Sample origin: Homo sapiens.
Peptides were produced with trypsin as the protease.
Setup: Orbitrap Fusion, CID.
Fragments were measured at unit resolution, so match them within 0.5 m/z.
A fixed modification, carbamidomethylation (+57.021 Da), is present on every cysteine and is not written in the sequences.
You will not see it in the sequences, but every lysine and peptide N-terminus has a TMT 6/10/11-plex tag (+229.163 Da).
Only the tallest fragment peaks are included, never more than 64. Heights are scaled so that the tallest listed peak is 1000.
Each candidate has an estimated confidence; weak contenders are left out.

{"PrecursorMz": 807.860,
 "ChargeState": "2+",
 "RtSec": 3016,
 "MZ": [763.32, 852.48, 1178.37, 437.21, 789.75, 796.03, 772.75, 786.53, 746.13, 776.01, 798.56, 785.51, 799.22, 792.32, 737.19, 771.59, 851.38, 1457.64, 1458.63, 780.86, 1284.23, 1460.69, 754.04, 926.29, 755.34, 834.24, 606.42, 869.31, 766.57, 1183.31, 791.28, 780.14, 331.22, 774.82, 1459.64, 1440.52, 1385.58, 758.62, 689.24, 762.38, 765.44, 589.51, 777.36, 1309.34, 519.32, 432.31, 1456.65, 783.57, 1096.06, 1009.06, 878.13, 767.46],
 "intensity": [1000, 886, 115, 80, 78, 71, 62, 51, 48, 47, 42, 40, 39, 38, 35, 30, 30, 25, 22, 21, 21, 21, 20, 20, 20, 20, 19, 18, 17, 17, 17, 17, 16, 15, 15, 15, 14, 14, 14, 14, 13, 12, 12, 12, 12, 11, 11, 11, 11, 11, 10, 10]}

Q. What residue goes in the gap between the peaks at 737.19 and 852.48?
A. Subtraction gives 115.29, which matches the residue mass of aspartate (D) (115.03).

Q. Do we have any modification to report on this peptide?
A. No modification to report.

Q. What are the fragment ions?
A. y(3) +MMR = 437.21 | y(6) +PND = 763.32 | b(5) = 737.19 | b(6) +D = 852.48 | b(9) +PND = 1178.37 | y(6)-NH3 = 746.13

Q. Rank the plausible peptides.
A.
#1 TTSSMDPNDMMR, confident, 99%

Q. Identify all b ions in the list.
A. b5, b6 and b9.